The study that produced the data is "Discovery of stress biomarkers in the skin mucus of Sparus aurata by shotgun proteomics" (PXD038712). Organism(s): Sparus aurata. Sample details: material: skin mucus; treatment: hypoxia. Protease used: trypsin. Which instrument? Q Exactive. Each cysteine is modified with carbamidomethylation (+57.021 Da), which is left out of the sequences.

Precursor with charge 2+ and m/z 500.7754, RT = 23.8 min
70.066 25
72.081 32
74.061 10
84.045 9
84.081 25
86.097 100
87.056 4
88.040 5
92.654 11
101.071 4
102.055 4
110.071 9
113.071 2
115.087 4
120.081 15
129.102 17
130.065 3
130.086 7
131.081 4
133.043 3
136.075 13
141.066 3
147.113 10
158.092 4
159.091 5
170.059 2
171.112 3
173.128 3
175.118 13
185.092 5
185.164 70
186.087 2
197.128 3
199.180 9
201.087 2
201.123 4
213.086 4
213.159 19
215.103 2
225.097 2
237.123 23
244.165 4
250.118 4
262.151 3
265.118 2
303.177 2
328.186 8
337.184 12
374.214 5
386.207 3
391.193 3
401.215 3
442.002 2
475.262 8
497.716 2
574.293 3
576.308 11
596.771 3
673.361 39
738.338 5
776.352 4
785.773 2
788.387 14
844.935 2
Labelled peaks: y(1) +R 175.118; y(2) +Q 303.177; y(3) +A 374.214; y(4) +T 475.262; y(5) +T 576.308; y(6) +P 673.361; y(6)(2+) 337.184; y(7) +D 788.387; b(2) +LV 213.159; b(3) +D 328.186; y(1)-17 158.092; a(2) 185.164; internal-DP-28 185.092; internal-DP 213.086; internal-VD 215.103; imm(P) 70.066; imm(V) 72.081; imm(T) 74.061; imm(Q-17) 84.045; imm(L/I) 86.097; imm(D) 88.040; imm(Q) 101.071
Suggested sequence: LVDPTTAQR (confidence 0.99)
Mods: none
Molecular formula: C42H73N13O15
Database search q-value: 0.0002
Protein match: Envoplakin a (evpla, A0A671YGU6)
Residues: 1808-1816
Order taken from the database: L1-V2